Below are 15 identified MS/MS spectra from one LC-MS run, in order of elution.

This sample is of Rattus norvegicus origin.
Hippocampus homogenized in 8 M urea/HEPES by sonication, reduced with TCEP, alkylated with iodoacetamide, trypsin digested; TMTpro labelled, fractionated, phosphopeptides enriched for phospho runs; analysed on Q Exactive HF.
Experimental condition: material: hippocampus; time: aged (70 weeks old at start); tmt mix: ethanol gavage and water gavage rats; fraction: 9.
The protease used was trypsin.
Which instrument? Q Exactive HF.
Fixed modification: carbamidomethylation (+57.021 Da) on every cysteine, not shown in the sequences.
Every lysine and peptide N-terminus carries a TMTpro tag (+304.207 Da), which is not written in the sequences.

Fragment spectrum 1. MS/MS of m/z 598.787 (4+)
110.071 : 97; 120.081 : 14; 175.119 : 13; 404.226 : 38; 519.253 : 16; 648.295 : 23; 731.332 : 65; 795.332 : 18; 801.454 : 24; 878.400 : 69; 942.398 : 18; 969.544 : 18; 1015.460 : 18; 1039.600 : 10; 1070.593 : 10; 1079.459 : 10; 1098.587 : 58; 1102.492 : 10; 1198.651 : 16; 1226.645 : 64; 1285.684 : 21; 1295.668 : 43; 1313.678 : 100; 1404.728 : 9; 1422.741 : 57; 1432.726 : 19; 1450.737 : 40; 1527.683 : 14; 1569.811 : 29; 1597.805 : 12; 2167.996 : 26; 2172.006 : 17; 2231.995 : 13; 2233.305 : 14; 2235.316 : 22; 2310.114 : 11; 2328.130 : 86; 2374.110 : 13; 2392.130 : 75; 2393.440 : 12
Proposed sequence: RGPGEPAEQSHFM(+15.99)EDGTAR
Confidence in the match: confident, 99%
Close rivals: nothing close
Elemental formula: C93[13C]7H155N29[15N]2O35S | Monoisotopic mass: 2391.1198 Da | Matched intensity: 81% | Stretches of unproven order: R1-E5, P6-A7, G16-A18
Fragment annotation:
- Imm-H, 110.07
- Imm-F, 120.08
- y1, 175.12
- y4, 404.23
- y5, 519.25
- y6, 648.30
- y7-CH4SO, 731.33
- y7, 795.33
- b5, 801.45
- y8-CH4SO, 878.40
- y8, 942.40
- b7, 969.54
- y9-CH4SO, 1015.46
- a8, 1070.59
- y9, 1079.46
- b8, 1098.59
- y10-CH4SO, 1102.49
- a9, 1198.65
- b9, 1226.65
- a10, 1285.68
- b10-H2O, 1295.67
- b10, 1313.68
- a11, 1422.74
- b11-H2O, 1432.73
- b11, 1450.74
- y14-CH4SO, 1527.68
- a12, 1569.81
- b12, 1597.81
- precursor, 2392.13

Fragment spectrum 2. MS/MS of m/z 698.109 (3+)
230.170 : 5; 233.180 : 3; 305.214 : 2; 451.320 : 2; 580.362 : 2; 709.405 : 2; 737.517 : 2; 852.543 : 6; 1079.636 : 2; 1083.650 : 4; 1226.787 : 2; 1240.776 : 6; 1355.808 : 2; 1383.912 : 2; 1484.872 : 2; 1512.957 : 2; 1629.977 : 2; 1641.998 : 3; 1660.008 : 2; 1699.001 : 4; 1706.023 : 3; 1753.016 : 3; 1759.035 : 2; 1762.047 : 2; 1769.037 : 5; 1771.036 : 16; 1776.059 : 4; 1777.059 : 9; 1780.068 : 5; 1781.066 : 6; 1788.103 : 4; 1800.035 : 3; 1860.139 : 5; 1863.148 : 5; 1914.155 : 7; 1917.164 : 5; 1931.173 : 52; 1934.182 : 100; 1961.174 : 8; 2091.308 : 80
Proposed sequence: KDKVEEK
Confidence in the match: probable, 90%
Close rivals: nothing close
Elemental formula: C69[13C]28H166N14[15N]8O26 | Monoisotopic mass: 2091.3046 Da | Matched intensity: 8% | Stretches of unproven order: K3-V4
Fragment annotation:
- whole tag, 305.21
- y1, 451.32
- y2, 580.36
- y3, 709.41
- b1, 737.52
- b2, 852.54
- y5, 1240.78
- y6, 1355.81
- b4, 1383.91
- b5, 1512.96
- b6, 1642.00

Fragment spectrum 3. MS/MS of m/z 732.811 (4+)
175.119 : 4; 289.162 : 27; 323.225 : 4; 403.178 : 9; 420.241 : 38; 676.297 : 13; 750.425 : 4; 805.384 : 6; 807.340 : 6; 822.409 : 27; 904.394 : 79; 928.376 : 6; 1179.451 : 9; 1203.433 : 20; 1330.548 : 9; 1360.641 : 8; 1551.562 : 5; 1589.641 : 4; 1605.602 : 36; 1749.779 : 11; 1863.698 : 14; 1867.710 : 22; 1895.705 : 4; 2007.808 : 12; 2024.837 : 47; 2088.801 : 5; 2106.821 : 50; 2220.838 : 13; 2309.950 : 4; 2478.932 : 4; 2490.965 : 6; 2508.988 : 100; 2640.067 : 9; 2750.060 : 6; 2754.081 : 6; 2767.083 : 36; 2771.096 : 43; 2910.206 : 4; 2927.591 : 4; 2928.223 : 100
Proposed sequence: DMRDPAACRPCDCDPMGSQDGGR
Confidence in the match: confident, 99%
Close rivals: nothing close
Elemental formula: C106[13C]7H183N37[15N]2O42S5 | Monoisotopic mass: 2927.2162 Da | Matched intensity: 70% | Stretches of unproven order: M2-D4, P5-R9, P10-D12, C13-D14, S18-D20
Fragment annotation:
- y1, 175.12
- y3, 289.16
- int MRD, 403.18
- b1, 420.24
- y7, 676.30
- b4-NH3, 805.38
- y8, 807.34
- b4, 822.41
- y9, 904.39
- y11, 1179.45
- b9-NH3, 1360.64
- y14, 1551.56
- b12, 1749.78
- b14-NH3, 2007.81
- b14, 2024.84
- y19-H2O, 2088.80
- y19, 2106.82
- b17, 2309.95
- y22-H2O, 2490.97
- y22, 2508.99
- b20, 2640.07
- precursor, 2928.22

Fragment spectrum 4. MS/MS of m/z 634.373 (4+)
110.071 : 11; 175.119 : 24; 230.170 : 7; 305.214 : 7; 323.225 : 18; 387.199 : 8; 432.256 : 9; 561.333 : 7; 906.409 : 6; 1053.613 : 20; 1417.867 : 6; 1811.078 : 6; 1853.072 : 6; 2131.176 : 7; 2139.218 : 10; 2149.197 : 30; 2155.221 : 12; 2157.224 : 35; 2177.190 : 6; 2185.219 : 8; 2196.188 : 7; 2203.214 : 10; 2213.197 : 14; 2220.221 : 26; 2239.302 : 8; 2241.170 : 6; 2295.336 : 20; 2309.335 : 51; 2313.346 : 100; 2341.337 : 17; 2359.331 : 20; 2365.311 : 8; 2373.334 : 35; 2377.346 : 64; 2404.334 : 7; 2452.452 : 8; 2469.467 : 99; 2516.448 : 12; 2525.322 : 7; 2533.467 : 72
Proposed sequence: GQAVELM(+15.99)KPHKPDR
Confidence in the match: probable, 90%
Close rivals: nothing close
Elemental formula: C93[13C]21H191N25[15N]6O30S | Monoisotopic mass: 2533.4620 Da | Matched intensity: 12% | Stretches of unproven order: G1-A3, V4-K8, P9-K11, P12-D13
Fragment annotation:
- Imm-H, 110.07
- y1, 175.12
- whole tag, 305.21
- y3, 387.20
- b3, 561.33
- y6, 1053.61
- b8-CH4SO, 1417.87
- y10-CH4SO, 1811.08
- y13-H2O, 2155.22

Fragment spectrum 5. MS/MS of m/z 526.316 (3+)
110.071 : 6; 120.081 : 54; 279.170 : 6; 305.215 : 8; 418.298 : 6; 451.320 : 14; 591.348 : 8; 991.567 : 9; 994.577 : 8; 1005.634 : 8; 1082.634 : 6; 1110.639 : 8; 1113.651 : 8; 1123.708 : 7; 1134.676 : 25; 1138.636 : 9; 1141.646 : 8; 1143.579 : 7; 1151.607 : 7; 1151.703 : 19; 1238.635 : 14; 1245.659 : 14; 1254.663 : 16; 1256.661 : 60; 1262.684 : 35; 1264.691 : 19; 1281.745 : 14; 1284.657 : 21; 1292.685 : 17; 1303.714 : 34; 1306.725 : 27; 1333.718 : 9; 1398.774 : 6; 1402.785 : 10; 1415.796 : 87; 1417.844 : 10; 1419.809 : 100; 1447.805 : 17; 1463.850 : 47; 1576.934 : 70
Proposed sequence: RKEEFFI
Confidence in the match: probable, 90%
Close rivals: nothing close
Elemental formula: C62[13C]14H119N13[15N]4O18 | Monoisotopic mass: 1575.9270 Da | Matched intensity: 25% | Stretches of unproven order: R1-E4, F6-I7
Fragment annotation:
- Imm-F, 120.08
- y2, 279.17
- whole tag, 305.22
- b3-NH3, 1005.63
- a4, 1123.71
- b4-NH3, 1134.68
- b4, 1151.70
- b5-NH3, 1281.75
- precursor, 1576.93

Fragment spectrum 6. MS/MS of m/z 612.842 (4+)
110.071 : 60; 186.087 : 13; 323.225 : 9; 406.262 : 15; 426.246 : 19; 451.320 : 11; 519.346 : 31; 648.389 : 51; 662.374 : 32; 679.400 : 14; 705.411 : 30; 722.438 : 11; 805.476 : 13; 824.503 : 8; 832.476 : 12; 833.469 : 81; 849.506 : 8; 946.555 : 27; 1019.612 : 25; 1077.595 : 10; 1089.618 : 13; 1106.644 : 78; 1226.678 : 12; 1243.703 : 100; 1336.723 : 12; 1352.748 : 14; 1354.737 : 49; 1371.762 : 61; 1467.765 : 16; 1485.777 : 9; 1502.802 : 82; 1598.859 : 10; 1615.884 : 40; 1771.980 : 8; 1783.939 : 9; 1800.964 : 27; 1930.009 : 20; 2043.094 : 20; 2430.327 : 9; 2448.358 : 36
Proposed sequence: TLEGQLMQHSGLGIPRPGPR
Confidence in the match: confident, 99%
Close rivals: nothing close
Elemental formula: C100[13C]7H179N31[15N]2O30S | Monoisotopic mass: 2447.3392 Da | Matched intensity: 91% | Stretches of unproven order: G11-L12, G13-I14, P15-R16, P17-R20
Fragment annotation:
- Imm-H, 110.07
- int GQ, 186.09
- b1, 406.26
- y4, 426.25
- b2, 519.35
- b3, 648.39
- y6-NH3, 662.37
- y6, 679.40
- b4, 705.41
- a5, 805.48
- y8-NH3, 832.48
- b5, 833.47
- y8, 849.51
- b6, 946.56
- y10, 1019.61
- b7, 1077.60
- y11-NH3, 1089.62
- y11, 1106.64
- y12-NH3, 1226.68
- y12, 1243.70
- y13-NH3, 1354.74
- y13, 1371.76
- y14-NH3, 1485.78
- y14, 1502.80
- y15-NH3, 1598.86
- y15, 1615.88
- y17-NH3, 1783.94
- y17, 1800.96
- y18, 1930.01
- y19, 2043.09
- precursor, 2448.36

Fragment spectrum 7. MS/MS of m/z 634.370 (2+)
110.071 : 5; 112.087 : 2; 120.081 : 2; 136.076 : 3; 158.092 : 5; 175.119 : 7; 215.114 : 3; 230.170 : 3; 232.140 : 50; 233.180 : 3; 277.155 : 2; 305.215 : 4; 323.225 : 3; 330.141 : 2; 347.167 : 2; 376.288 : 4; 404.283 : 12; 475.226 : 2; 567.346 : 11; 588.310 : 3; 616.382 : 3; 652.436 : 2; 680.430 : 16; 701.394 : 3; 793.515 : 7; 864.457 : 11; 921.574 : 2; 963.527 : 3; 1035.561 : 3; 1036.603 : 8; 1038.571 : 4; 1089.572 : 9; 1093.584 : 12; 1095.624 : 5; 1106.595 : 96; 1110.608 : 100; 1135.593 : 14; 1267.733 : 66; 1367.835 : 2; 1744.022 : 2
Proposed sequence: VYLLQDGR
Confidence in the match: confident, 99%
Close rivals: nothing close
Elemental formula: C51[13C]7H95N13[15N]2O16 | Monoisotopic mass: 1266.7257 Da | Matched intensity: 46% | Stretches of unproven order: none
Fragment annotation:
- Imm-R-NH3, 112.09
- Imm-Y, 136.08
- y1-NH3, 158.09
- y1, 175.12
- y2-NH3, 215.11
- y2, 232.14
- whole tag, 305.22
- y3-NH3, 330.14
- y3, 347.17
- a1, 376.29
- b1, 404.28
- y4, 475.23
- b2, 567.35
- y5, 588.31
- a3, 652.44
- b3, 680.43
- y6, 701.39
- b4, 793.52
- y7, 864.46
- b5, 921.57
- b6, 1036.60
- precursor, 1267.73

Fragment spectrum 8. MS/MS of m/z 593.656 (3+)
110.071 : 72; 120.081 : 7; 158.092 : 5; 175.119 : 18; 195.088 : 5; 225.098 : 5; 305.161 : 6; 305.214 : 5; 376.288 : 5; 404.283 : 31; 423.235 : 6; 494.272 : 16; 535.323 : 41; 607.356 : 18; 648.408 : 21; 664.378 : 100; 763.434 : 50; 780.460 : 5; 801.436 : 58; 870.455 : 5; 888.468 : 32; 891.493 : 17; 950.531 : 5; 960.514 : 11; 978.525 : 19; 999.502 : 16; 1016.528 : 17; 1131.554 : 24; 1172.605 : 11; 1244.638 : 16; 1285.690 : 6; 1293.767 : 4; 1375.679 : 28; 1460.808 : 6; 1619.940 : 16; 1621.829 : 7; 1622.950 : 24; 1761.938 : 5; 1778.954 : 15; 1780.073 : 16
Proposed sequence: VMLDQSHGLATFR
Confidence in the match: confident, 99%
Close rivals: nothing close
Elemental formula: C72[13C]7H128N20[15N]2O22S | Monoisotopic mass: 1777.9470 Da | Matched intensity: 89% | Stretches of unproven order: T11-F12
Fragment annotation:
- Imm-H, 110.07
- Imm-F, 120.08
- y1-NH3, 158.09
- y1, 175.12
- int HG, 195.09
- int SH, 225.10
- y2-NH3, 305.16
- whole tag, 305.21
- a1, 376.29
- b1, 404.28
- y3, 423.24
- y4, 494.27
- b2, 535.32
- y5, 607.36
- b3, 648.41
- y6, 664.38
- b4, 763.43
- y7, 801.44
- y8-H2O, 870.46
- y8, 888.47
- b5, 891.49
- a6, 950.53
- b6-H2O, 960.51
- b6, 978.53
- y9-NH3, 999.50
- y9, 1016.53
- y10, 1131.55
- b8, 1172.61
- y11, 1244.64
- b9, 1285.69
- y12, 1375.68
- precursor, 1778.95

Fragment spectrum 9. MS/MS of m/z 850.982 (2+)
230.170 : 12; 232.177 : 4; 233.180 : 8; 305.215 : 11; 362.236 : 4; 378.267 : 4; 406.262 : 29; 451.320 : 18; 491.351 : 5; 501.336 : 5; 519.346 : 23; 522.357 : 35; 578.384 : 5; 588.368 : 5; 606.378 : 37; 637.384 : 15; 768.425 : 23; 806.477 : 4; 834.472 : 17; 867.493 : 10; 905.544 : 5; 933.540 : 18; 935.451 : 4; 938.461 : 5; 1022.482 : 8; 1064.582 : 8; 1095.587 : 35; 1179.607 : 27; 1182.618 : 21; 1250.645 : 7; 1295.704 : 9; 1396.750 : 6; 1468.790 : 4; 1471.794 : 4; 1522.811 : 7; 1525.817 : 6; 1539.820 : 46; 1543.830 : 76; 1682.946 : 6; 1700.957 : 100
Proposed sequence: TISPMVMDAK
Confidence in the match: confident, 99%
Close rivals: nothing close
Elemental formula: C62[13C]14H131N13[15N]4O21S2 | Monoisotopic mass: 1699.9498 Da | Matched intensity: 70% | Stretches of unproven order: P4-M5
Fragment annotation:
- whole tag, 305.22
- a1, 378.27
- b1, 406.26
- y1, 451.32
- a2, 491.35
- b2-H2O, 501.34
- b2, 519.35
- y2, 522.36
- a3, 578.38
- b3-H2O, 588.37
- b3, 606.38
- y3, 637.38
- y4, 768.43
- a5, 806.48
- b5, 834.47
- y5, 867.49
- a6, 905.54
- b6, 933.54
- b7, 1064.58
- y7, 1095.59
- b8, 1179.61
- y8, 1182.62
- b9, 1250.65
- y9, 1295.70
- precursor, 1700.96

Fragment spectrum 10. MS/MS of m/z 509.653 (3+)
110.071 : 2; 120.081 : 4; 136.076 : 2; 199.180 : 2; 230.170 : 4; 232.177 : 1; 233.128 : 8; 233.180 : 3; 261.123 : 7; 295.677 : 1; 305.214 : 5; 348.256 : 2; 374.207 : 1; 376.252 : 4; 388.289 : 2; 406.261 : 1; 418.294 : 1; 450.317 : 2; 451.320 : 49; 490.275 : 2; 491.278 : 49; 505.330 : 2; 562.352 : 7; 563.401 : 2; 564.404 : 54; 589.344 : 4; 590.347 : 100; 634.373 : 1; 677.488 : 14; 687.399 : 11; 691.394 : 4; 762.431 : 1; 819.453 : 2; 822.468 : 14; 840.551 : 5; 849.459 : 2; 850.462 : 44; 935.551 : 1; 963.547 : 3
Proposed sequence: ADVPYILK
Confidence in the match: confident, 99%
Close rivals: nothing close
Elemental formula: C60[13C]14H121N11[15N]4O18 | Monoisotopic mass: 1525.9365 Da | Matched intensity: 90% | Stretches of unproven order: none
Fragment annotation:
- Imm-Y, 136.08
- int PY-CO, 233.13
- int PY, 261.12
- whole tag, 305.21
- a1, 348.26
- int PYI, 374.21
- b1, 376.25
- y1, 451.32
- b2, 491.28
- a3, 562.35
- y2, 564.40
- b3, 590.35
- y3, 677.49
- b4, 687.40
- a5, 822.47
- y4, 840.55
- b5, 850.46
- a6, 935.55
- b6, 963.55

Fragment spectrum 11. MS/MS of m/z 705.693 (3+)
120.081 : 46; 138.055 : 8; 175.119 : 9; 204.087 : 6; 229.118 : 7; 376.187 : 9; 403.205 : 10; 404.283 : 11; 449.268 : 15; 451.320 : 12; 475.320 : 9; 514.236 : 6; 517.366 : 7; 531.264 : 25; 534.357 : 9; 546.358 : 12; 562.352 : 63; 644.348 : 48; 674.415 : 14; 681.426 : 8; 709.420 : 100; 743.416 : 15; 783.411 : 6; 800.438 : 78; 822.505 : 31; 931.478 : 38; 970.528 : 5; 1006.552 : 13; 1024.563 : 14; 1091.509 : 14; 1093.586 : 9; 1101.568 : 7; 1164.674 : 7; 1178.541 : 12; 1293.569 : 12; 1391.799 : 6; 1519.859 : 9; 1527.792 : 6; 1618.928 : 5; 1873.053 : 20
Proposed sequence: GSIFLDSCMGVIQNNR
Confidence in the match: confident, 99%
Close rivals: nothing close
Elemental formula: C83[13C]7H148N24[15N]2O28S2 | Monoisotopic mass: 2114.0573 Da | Matched intensity: 80% | Stretches of unproven order: G1-S2
Fragment annotation:
- Imm-F, 120.08
- y1, 175.12
- int LD, 229.12
- int FLD, 376.19
- y3, 403.21
- b2, 449.27
- y4-NH3, 514.24
- y4, 531.26
- a3, 534.36
- b3, 562.35
- y5, 644.35
- a4, 681.43
- b4, 709.42
- y6, 743.42
- y7-NH3, 783.41
- y7, 800.44
- b5, 822.51
- y8, 931.48
- b7-H2O, 1006.55
- b7, 1024.56
- y9, 1091.51
- y10, 1178.54
- y11, 1293.57

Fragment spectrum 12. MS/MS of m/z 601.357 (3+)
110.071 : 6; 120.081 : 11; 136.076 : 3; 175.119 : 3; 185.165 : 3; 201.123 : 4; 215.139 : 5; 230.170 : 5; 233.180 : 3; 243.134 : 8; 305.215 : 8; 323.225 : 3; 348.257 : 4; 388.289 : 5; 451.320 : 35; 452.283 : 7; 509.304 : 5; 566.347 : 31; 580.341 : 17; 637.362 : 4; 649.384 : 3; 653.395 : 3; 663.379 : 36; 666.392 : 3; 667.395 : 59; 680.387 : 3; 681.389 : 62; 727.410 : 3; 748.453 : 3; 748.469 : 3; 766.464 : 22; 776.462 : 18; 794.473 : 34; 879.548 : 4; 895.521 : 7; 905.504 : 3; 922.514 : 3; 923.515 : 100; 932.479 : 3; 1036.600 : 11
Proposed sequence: FGATLEIVTDK
Confidence in the match: confident, 99%
Close rivals: nothing close
Elemental formula: C70[13C]14H138N14[15N]4O24 | Monoisotopic mass: 1801.0482 Da | Matched intensity: 90% | Stretches of unproven order: none
Fragment annotation:
- Imm-F, 120.08
- int VT, 201.12
- int TL, 215.14
- int LE, 243.13
- whole tag, 305.22
- y1, 451.32
- b1, 452.28
- b2, 509.30
- y2, 566.35
- b3, 580.34
- y3-H2O, 649.38
- a4, 653.40
- b4-H2O, 663.38
- y3, 667.40
- b4, 681.39
- y4-H2O, 748.45
- y4, 766.46
- b5-H2O, 776.46
- b5, 794.47
- y5, 879.55
- a6, 895.52
- b6-H2O, 905.50
- b6, 923.52
- b7, 1036.60

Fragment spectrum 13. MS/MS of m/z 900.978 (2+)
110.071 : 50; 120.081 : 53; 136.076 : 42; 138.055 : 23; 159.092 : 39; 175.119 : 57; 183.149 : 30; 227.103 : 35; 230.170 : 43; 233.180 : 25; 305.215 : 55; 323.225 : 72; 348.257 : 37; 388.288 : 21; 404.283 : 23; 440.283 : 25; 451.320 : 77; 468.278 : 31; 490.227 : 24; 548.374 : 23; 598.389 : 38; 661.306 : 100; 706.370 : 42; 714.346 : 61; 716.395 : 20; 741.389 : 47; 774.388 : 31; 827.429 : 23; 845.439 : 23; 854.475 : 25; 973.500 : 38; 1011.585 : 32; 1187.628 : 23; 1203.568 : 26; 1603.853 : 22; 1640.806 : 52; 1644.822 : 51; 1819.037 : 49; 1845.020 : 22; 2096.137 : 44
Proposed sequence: YMDINFDFK
Confidence in the match: confident, 98%
Close rivals: nothing close
Elemental formula: C72[13C]14H127N13[15N]4O22S | Monoisotopic mass: 1799.9413 Da | Matched intensity: 29% | Stretches of unproven order: M2-D3, N5-D7
Fragment annotation:
- Imm-F, 120.08
- Imm-Y, 136.08
- whole tag, 305.22
- a1, 440.28
- y1, 451.32
- b1, 468.28
- int DINF, 490.23
- y2, 598.39
- b3, 714.35
- b4, 827.43
- b7, 1203.57

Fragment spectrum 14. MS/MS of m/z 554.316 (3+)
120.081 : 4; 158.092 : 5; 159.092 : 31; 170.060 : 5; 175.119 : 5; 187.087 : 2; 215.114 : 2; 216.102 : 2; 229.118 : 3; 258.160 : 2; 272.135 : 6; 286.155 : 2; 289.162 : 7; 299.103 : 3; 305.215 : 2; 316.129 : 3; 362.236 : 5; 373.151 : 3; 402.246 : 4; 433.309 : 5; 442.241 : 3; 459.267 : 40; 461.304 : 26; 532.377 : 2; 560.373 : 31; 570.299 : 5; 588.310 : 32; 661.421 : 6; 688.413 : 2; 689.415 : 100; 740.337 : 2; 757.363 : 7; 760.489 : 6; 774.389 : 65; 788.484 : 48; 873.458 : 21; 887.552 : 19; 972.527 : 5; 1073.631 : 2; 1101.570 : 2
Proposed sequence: GVVEVVWEGLGGR
Confidence in the match: confident, 99%
Close rivals: nothing close
Elemental formula: C69[13C]7H122N18[15N]2O21 | Monoisotopic mass: 1659.9269 Da | Matched intensity: 96% | Stretches of unproven order: none
Fragment annotation:
- y1-NH3, 158.09
- Imm-W, 159.09
- y1, 175.12
- y2-NH3, 215.11
- int VE, 229.12
- int VW-CO, 258.16
- y3-NH3, 272.14
- int VW, 286.16
- y3, 289.16
- whole tag, 305.22
- int WE, 316.13
- b1, 362.24
- int WEG, 373.15
- y4, 402.25
- a2, 433.31
- y5-NH3, 442.24
- y5, 459.27
- b2, 461.30
- a3, 532.38
- b3, 560.37
- y6-H2O, 570.30
- y6, 588.31
- a4, 661.42
- b4, 689.42
- y7-NH3, 757.36
- a5, 760.49
- y7, 774.39
- b5, 788.48
- y8, 873.46
- b6, 887.55
- y9, 972.53
- b7, 1073.63
- y10, 1101.57

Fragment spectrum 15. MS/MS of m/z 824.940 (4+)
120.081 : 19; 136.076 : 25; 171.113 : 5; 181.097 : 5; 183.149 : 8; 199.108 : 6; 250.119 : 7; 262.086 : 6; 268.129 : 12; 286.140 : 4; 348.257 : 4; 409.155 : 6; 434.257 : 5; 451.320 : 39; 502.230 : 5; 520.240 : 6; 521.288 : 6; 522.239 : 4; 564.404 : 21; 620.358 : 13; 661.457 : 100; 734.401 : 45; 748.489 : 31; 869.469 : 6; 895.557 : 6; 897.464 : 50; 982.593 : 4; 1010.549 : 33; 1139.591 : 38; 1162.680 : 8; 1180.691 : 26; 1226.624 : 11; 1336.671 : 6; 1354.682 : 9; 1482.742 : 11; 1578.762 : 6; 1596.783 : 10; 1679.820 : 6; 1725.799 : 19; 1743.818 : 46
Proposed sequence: ESVNYLESQQNM(+15.99)FLIPTSFSPLK
Confidence in the match: confident, 99%
Close rivals: nothing close
Elemental formula: C137[13C]14H236N30[15N]4O45S | Monoisotopic mass: 3295.7296 Da | Matched intensity: 96% | Stretches of unproven order: F13-I15, P16-T17
Fragment annotation:
- Imm-F, 120.08
- Imm-Y, 136.08
- int PT-CO, 171.11
- int PT-H2O, 181.10
- int PT, 199.11
- int NM(+15.99), 262.09
- int PTS-H2O, 268.13
- int PTS, 286.14
- int NM(+15.99)F, 409.16
- b1, 434.26
- y1, 451.32
- int NYLE, 520.24
- b2, 521.29
- int NM(+15.99)FL, 522.24
- y2, 564.40
- b3, 620.36
- y3, 661.46
- b4, 734.40
- y4, 748.49
- a5, 869.47
- y5, 895.56
- b5, 897.46
- y6, 982.59
- b6, 1010.55
- b7, 1139.59
- y8-H2O, 1162.68
- y8, 1180.69
- b8, 1226.62
- b9-H2O, 1336.67
- b9, 1354.68
- b10, 1482.74
- b11-H2O, 1578.76
- b11, 1596.78
- b12-CH4SO, 1679.82
- b12-H2O, 1725.80
- b12, 1743.82